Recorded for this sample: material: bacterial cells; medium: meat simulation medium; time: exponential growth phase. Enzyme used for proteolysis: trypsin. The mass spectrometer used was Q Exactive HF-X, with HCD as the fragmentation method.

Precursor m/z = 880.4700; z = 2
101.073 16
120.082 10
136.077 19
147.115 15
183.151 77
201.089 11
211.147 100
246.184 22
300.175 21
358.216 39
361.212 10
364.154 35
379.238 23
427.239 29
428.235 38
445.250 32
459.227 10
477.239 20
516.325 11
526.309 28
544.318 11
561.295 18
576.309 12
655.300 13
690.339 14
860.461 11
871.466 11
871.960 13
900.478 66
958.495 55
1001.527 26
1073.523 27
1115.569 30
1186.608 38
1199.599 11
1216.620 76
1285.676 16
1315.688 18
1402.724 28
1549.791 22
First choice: PLFSVTNTPIEAEDVK - confident, 99%
Modifications: none
Mass error: +12.2 ppm
Share of listed intensity explained: 70%
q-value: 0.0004
Neutral mass: 1758.925 Da
Stretches of unproven order: P1-L2, P9-I10, A12-E13
Fragment annotation:
101.073 16 none
120.082 10 immonium F
136.077 19 none
147.115 15 y(1)
183.151 77 a(2)
201.089 11 EA internal
211.147 100 b(2)
246.184 22 y(2)
300.175 21 none
358.216 39 b(3)
361.212 10 y(3)
364.154 35 none
379.238 23 none
427.239 29 b(4)-H2O
428.235 38 none
445.250 32 b(4)
459.227 10 none
477.239 20 none
516.325 11 a(5)
526.309 28 b(5)-H2O
544.318 11 b(5)
561.295 18 y(5)
576.309 12 none
655.300 13 PIEAED internal
690.339 14 y(6)
860.461 11 b(8)
871.466 11 precursor-H2O++
871.960 13 precursor-NH3++
900.478 66 y(8)
958.495 55 none
1001.527 26 y(9)
1073.523 27 none
1115.569 30 y(10)
1186.608 38 none
1199.599 11 y(11)-NH3
1216.620 76 y(11)
1285.676 16 none
1315.688 18 y(12)
1402.724 28 y(13)
1549.791 22 y(14)